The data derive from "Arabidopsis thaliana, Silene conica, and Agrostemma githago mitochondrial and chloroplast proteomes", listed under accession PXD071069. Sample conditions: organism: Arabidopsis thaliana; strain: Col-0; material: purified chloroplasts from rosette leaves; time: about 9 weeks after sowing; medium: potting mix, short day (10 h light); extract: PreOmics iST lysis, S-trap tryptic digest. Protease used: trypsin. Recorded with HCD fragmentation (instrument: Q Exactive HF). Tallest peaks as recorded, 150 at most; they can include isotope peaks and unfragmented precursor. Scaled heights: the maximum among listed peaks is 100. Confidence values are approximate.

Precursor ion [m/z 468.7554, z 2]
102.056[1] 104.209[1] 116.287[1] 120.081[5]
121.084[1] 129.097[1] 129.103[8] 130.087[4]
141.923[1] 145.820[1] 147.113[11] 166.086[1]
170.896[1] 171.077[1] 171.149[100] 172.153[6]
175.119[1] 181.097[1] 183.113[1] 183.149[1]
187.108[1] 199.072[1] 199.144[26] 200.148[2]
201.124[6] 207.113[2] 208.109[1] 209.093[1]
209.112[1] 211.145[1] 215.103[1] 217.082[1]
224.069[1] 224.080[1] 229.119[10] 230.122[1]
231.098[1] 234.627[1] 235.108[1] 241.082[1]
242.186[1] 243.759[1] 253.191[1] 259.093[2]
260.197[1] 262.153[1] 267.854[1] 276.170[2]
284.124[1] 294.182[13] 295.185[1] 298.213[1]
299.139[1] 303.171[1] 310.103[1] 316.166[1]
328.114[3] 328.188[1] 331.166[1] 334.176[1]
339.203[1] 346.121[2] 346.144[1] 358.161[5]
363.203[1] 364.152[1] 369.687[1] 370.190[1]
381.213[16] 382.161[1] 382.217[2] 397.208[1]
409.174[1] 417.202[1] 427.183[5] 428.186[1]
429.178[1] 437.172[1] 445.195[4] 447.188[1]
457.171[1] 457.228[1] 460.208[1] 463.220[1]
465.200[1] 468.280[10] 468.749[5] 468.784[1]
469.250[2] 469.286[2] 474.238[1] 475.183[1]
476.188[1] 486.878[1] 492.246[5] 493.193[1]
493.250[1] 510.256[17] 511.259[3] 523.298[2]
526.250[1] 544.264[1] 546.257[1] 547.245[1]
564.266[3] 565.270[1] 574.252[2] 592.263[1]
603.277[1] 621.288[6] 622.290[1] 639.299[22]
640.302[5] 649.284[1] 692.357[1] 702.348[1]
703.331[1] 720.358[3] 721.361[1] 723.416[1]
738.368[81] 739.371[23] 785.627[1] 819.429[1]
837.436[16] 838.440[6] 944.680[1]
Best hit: VVVEESFK
Reliability: 99%
Mods: none
Calculated monoisotopic mass: 935.4964 Da
Error: -0.2 ppm
Share of listed intensity explained: 85%
Bonds covered: 7 of 7
Stretches of unproven order: none
Annotated peaks: y1+ (147.113) | y2+ (294.182) | y3+ (381.213) | y4+ (510.256) | y5+ (639.299) | y6+ (738.368) | y6++ (369.687) | y7+ (837.436) | b2+ (199.144) | b3+ (298.213) | y1-H2O+ (129.103) | y1-NH3+ (130.087) | y2-H2O+ (276.170) | y3-H2O+ (363.203) | y4-H2O+ (492.246) | y5-H2O+ (621.288) | y6-H2O+ (720.358) | y7-H2O+ (819.429) | a2+ (171.149) | internal ES-H2O (199.072) | internal VE-CO (201.124) | internal SF-CO (207.113) | internal ES (217.082) | internal VE (229.119) | internal EE-CO (231.098) | internal SF (235.108) | internal EE-H2O (241.082) | internal EE (259.093) | internal VVE (328.188) | internal VEE (358.161) | internal ESF (364.152) | internal VEES (445.195) | internal VVEE (457.228) | internal EESF (493.193) | immonium E (102.056) | immonium F (120.081) | immonium F isotope (121.084) | a2+ isotope (172.153) | b2+ isotope (200.148) | internal VE isotope (230.122) | y2+ isotope (295.185) | y6++ isotope (370.190) | y3+ isotope (382.217) | y4-H2O+ isotope (493.250) | y4+ isotope (511.259) | y5-H2O+ isotope (622.290) | y5+ isotope (640.302) | y6-H2O+ isotope (721.361) | y6+ isotope (739.371) | y7+ isotope (838.440)